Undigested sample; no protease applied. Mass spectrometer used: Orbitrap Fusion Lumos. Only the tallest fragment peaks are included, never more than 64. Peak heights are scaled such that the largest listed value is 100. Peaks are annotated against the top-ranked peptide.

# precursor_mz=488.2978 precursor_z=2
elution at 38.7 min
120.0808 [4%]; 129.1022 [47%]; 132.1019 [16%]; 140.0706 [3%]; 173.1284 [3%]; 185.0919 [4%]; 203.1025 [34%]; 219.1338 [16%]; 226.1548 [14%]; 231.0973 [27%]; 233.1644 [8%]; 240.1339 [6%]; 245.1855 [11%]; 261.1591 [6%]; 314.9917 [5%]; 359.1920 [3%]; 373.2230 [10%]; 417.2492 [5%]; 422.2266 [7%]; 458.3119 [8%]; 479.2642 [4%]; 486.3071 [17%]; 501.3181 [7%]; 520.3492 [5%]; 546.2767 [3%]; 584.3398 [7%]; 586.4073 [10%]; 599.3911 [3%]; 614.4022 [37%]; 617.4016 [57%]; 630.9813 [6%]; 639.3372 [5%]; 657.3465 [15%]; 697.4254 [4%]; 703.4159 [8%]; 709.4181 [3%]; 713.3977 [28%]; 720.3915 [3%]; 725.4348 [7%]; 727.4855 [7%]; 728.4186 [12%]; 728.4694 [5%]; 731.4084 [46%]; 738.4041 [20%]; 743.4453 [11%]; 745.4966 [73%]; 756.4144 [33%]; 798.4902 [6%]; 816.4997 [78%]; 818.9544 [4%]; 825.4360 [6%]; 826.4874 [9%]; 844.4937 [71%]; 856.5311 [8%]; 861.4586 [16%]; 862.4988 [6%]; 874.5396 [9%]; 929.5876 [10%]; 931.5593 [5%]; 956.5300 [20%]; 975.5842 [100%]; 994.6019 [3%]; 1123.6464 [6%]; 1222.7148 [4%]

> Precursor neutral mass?
Neutral mass = 2 × (m/z − 1.00728) = 974.581 Da.

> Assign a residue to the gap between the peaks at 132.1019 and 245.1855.
Difference 113.0836, in line with leucine or isoleucine (L/I) (residue mass 113.0841).

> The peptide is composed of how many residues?
Residue count: 8.

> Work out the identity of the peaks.
132.1019 -> y(1) +L, 245.1855 -> y(2) +I, 520.3492 -> y(4) +KF, 617.4016 -> y(5) +P, 745.4966 -> y(6) +K, 874.5396 -> y(7) +E, 231.0973 -> b(2) +TE, 359.1920 -> b(3) +K, 584.3398 -> b(5) +PK, 731.4084 -> b(6) +F, 844.4937 -> b(7) +I, 728.4694 -> y(6)-NH3, 856.5311 -> y(7)-H2O, 713.3977 -> b(6)-H2O, 826.4874 -> b(7)-H2O, 203.1025 -> a(2), 703.4159 -> a(6), 816.4997 -> a(7), 975.5842 -> parent, 373.2230 -> int PKF, 486.3071 -> int PKFI, 501.3181 -> int KPKF, 120.0808 -> imm F

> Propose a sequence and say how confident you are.
TEKPKFIL (0.99)

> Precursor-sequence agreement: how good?
The calculated m/z is 488.2973, so the error is +1.0 ppm.

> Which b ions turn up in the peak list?
b2, b3, b5, b6 and b7.

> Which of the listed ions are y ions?
y1, y2, y4, y5, y6 and y7.